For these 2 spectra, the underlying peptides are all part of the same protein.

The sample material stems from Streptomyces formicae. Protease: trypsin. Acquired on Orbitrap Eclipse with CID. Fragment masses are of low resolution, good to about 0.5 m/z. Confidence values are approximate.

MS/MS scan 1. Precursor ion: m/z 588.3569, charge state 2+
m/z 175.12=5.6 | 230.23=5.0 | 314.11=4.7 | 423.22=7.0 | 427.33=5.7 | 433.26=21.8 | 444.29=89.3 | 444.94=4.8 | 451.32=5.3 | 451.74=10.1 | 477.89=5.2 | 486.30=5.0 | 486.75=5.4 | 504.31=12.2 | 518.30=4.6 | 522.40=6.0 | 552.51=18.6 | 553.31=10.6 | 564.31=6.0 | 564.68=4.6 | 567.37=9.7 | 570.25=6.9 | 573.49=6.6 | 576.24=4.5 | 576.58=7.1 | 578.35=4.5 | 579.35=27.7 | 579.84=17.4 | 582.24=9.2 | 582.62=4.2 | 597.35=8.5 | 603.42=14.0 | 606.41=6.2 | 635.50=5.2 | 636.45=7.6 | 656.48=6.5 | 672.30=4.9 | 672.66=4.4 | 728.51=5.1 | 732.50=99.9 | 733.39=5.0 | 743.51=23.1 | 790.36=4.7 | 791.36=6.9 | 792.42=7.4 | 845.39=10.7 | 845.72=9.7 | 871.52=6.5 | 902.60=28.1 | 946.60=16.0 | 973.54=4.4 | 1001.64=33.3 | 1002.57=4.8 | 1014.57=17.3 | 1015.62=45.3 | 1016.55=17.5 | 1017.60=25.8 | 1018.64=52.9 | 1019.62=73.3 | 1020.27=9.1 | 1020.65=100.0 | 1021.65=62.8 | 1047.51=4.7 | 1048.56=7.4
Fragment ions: 175.12 -> y1 +R, 444.29 -> y4 +LGV, 573.49 -> y5 +E, 743.51 -> y7 +AV, 433.26 -> b1 +[TMTpro]-Q, 504.31 -> b2 +A, 603.42 -> b3 +V, 732.50 -> b4 +E, 845.39 -> b5 +L, 902.60 -> b6 +G, 1001.64 -> b7 +V, 427.33 -> y4-NH3, 486.30 -> b2-H2O, 579.35 -> p-H2O++, 733.39 -> b4 iso1, 1002.57 -> b7 iso1
Call: [TMTpro]-QAVELGVR (confident, 99%)

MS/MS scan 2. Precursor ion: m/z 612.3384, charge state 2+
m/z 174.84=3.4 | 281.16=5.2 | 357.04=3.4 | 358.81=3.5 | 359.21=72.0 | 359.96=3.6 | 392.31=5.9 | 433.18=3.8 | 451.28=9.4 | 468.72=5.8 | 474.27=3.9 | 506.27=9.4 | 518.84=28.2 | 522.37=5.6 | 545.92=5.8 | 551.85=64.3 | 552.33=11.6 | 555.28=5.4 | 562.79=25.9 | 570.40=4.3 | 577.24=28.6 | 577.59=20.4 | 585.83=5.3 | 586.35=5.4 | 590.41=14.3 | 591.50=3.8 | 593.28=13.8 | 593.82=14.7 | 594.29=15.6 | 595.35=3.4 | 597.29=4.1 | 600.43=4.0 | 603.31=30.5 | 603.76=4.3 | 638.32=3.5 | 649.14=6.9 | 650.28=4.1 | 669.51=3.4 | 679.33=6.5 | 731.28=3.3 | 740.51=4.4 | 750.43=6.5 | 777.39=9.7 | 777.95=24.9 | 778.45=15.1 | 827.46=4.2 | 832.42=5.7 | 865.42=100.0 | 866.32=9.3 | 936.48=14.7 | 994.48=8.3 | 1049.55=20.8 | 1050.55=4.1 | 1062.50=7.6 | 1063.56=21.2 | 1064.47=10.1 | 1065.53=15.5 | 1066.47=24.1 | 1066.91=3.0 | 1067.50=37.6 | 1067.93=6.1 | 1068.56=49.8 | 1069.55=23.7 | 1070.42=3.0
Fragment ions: 359.21 -> y3 +ALR, 474.27 -> y4 +D, 731.28 -> y6 +WA, 832.42 -> y7 +T, 392.31 -> b1 +[TMTpro]-S, 679.33 -> b3 +TW, 750.43 -> b4 +A, 865.42 -> b5 +D, 936.48 -> b6 +A, 1049.55 -> b7 +L, 603.31 -> p-H2O++, 866.32 -> b5 iso1, 1050.55 -> b7 iso1
Call: [TMTpro]-STWADALR (confident, 99%)

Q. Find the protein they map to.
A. NAD(P)-binding domain-containing protein (KY5_6352c, A0A291QHT2).

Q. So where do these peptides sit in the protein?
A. STWADALR (63-70), QAVELGVR (98-105).

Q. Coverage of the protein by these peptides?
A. 16 of its 294 residues (5%).